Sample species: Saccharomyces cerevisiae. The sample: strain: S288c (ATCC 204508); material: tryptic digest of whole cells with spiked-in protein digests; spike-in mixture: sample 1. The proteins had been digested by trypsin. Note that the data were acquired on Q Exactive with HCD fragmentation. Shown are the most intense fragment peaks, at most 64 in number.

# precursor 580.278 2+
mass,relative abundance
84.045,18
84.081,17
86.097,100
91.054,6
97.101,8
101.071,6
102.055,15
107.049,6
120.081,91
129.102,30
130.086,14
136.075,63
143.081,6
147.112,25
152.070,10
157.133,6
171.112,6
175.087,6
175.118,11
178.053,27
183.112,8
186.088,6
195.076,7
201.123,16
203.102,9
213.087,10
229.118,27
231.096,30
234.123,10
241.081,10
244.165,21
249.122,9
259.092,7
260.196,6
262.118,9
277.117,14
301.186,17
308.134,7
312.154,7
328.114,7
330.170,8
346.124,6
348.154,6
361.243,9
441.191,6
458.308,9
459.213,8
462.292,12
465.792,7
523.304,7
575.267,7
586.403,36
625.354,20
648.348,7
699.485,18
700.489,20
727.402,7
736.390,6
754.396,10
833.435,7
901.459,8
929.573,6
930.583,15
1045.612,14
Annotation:
y1: 147.11
y2: 260.20
y3: 361.24
y4: 462.29
y5: 625.35
y6: 754.40
y7: 901.46
b2: 259.09
y1-H2O: 129.10
y1-NH3: 130.09
y6-H2O: 736.39
b2-H2O: 241.08
a1: 102.06
a2: 231.10
TT internal: 203.10
EF-CO internal: 249.12
EF internal: 277.12
imm(E-H2O): 84.05
imm(K-NH3): 84.08
imm(L/I): 86.10
imm(F): 120.08
imm(Y): 136.08
Candidate: EEFEYTTIK (0.99)
Calculated mass: 1158.5445 Da; Share of listed intensity explained: 54%; Bonds covered: 7 of 8; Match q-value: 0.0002; From protein: Geranylgeranyl transferase type-2 subunit alpha (BET4, Q00618); Protein positions: 166-174; Neutral mass: 1158.541 Da; Order taken from the database: none